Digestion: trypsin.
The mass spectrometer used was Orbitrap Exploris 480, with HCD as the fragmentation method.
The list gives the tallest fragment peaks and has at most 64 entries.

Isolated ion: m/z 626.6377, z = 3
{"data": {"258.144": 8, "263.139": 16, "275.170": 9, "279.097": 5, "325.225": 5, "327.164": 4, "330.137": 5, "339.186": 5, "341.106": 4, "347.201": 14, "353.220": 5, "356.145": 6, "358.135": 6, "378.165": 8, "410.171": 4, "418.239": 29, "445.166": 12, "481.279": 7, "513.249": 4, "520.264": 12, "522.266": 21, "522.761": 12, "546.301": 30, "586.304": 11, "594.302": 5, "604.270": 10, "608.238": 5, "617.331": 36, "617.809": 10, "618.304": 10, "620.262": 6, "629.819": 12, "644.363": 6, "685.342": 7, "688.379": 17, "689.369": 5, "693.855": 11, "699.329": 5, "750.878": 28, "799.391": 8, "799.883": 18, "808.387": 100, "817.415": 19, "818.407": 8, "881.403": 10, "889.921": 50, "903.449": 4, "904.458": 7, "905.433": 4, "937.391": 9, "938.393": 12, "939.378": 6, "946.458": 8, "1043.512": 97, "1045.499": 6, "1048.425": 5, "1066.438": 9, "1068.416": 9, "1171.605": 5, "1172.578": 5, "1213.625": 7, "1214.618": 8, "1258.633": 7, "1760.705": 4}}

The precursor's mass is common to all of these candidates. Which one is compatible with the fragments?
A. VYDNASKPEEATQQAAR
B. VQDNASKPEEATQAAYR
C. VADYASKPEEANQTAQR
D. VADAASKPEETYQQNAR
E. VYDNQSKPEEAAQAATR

E, which is VYDNQSKPEEAAQAATR. In terms of matched b and y ions, the counts are 6 for A, 1 for B, 1 for C, 1 for D and 20 for E.

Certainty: 0.99
Fragment assignments:
347.201  y3
418.239  y4
546.301  y5
617.331  y6
688.379  y7
817.415  y8
946.458  y9
1043.512  y10
522.266  y10^2
1171.605  y11
586.304  y11^2
1258.633  y12
629.819  y12^2
693.855  y13^2
750.878  y14^2
808.387  y15^2
889.921  y16^2
263.139  b2
378.165  b3
620.262  b5
799.391  y8-H2O
513.249  y10-H2O^2
685.342  y13-NH3^2
799.883  y15-NH3^2
881.403  y16-NH3^2
279.097  internal YD
356.145  internal PEE
358.135  internal DNQ
445.166  internal DNQS